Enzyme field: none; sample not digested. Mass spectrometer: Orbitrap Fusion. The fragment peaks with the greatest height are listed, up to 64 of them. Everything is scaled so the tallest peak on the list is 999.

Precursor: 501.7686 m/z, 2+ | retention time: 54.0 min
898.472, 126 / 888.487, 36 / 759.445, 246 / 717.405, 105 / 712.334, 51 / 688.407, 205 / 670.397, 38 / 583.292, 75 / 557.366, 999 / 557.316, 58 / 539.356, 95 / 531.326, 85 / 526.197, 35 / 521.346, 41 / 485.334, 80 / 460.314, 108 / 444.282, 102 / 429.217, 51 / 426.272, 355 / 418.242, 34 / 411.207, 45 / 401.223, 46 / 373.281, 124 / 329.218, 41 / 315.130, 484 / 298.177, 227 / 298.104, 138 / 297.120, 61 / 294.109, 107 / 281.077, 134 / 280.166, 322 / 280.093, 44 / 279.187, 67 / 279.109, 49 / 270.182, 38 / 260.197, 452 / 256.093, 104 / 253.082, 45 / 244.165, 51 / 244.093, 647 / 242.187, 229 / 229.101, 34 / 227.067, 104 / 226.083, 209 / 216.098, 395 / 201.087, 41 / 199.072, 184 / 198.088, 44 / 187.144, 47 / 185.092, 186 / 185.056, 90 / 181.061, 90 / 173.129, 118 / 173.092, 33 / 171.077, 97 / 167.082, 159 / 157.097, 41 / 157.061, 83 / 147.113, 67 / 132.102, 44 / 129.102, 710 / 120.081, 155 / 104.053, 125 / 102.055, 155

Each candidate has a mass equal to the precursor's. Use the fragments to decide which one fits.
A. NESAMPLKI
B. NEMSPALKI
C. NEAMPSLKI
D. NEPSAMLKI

C
Compare the matched b and y ions: 6 for A, 6 for B, 11 for C and 6 for D.

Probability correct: 99%
Explained peaks: imm. E at 102.055, imm. M at 104.053, y1 at 132.102, int PS-CO at 157.097, int PS-H2O at 167.082, int EA-CO at 173.092, int PS at 185.092, int EA at 201.087, a2 at 216.098, b2-H2O at 226.083, b2-NH3 at 227.067, int MP at 229.101, y2-H2O at 242.187, b2 at 244.093, y2 at 260.197, y5-H2O²⁺ at 270.182, y5²⁺ at 279.187, int PSL-H2O at 280.166, b3-H2O at 297.120, b3-NH3 at 298.104, int PSL at 298.177, b3 at 315.130, int SLK at 329.218, y3 at 373.281, int PSLK at 426.272, int MPSL at 429.217, y4 at 460.314, b5-NH3 at 526.197, y5-H2O at 539.356, y5 at 557.366, y6-H2O at 670.397, y6 at 688.407, y7 at 759.445, y8 at 888.487